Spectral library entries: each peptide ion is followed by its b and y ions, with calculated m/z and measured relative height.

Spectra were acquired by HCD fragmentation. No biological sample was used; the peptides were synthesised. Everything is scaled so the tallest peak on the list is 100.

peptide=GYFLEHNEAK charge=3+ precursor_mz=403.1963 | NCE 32
147.113 40 [y1]
218.150 70 [y2]
221.092 23 [b2]
299.651 24 [y5^2]
347.193 6 [y3]
364.172 11 [y6^2]
420.714 49 [y7^2]
461.235 58 [y4]
494.248 30 [y8^2]
598.294 71 [y5]
727.337 100 [y6]
840.421 32 [y7]

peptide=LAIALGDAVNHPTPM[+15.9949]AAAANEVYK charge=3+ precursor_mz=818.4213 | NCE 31
147.113 25 [y1]
185.128 100 [b2]
298.213 89 [b3]
310.176 39 [y2]
369.250 70 [b4]
409.245 16 [y3]
482.334 4 [b5]
590.787 16 [y11^2]
652.330 10 [y5]
723.367 11 [y6]
758.367 9 [y14^2]
794.404 15 [y7]
815.388 10 [y15^2]
864.922 6 [y16^2]
865.441 18 [y8]
865.948 5 [b18^2]
900.441 18 [y17^2]
901.467 6 [b19^2]
936.479 8 [y9]
957.954 9 [y18^2]
986.465 63 [y19^2]
1043.007 27 [y20^2]
1078.526 28 [y21^2]
1083.514 5 [y10]
1135.068 9 [y22^2]
1180.567 19 [y11]
1378.667 32 [y13]

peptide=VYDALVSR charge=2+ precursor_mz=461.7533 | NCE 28
175.119 2 [y1]
262.151 5 [y2]
263.139 16 [b2]
361.219 12 [y3]
378.166 10 [b3]
412.219 2 [y7^2]
449.203 3 [b4]
474.303 14 [y4]
545.341 23 [y5]
660.367 100 [y6]
823.431 26 [y7]

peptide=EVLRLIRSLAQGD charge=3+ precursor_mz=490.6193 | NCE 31
134.045 74 [y1]
191.066 54 [y2]
229.118 2 [b2]
319.125 2 [y3]
440.790 3 [b7^2]
484.306 4 [b8^2]
540.848 14 [b9^2]
576.367 75 [b10^2]
621.370 9 [y11^2]
640.396 100 [b11^2]
668.907 37 [b12^2]

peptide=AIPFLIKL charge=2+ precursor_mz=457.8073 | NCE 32
132.102 11 [y1]
185.128 28 [b2]
260.197 45 [y2]
365.747 100 [y6^2]
373.281 19 [y3]
429.250 7 [b4]
486.365 28 [y4]
542.334 6 [b5]
633.433 37 [y5]
730.486 34 [y6]

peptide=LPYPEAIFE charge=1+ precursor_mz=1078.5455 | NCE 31
211.144 36 [b2]
295.129 24 [y2]
374.207 30 [b3]
471.260 11 [b4]
479.250 6 [y4]
600.303 25 [b5]
671.340 100 [b6]
705.345 82 [y6]
784.424 47 [b7]
868.409 13 [y7]
931.492 11 [b8]
965.461 13 [y8]